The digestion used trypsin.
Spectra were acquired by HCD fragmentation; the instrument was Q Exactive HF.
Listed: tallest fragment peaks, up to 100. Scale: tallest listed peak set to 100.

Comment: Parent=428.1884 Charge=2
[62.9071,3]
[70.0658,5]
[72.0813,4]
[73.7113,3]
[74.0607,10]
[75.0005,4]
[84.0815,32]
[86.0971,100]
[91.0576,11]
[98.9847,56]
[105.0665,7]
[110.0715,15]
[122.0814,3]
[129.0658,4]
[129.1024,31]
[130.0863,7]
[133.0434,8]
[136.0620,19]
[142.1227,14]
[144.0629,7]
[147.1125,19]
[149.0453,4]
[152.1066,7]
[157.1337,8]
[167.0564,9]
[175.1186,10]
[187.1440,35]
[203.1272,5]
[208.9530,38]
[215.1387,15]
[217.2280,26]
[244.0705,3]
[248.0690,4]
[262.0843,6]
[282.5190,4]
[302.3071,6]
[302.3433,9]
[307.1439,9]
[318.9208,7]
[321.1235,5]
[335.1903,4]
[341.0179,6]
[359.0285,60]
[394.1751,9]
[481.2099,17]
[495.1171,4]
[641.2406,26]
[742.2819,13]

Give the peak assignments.
147.1125 → y1 +K
307.1439 → y2 +C(cam)
394.1751 → y3 +S
481.2099 → y4 +S
641.2406 → y5 +C(cam)
321.1235 → y5^2
742.2819 → y6 +T
215.1387 → b2 +LT
129.1024 → y1-H2O
130.0863 → y1-NH3
187.1440 → a2
74.0607 → immonium T
84.0815 → immonium K-NH3
86.0971 → immonium L/I
133.0434 → immonium C(cam)

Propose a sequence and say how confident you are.
LTC(cam)SSC(cam)K
Assignment confidence: 99%

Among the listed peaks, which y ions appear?
y1, y2, y3, y4, y5 and y6.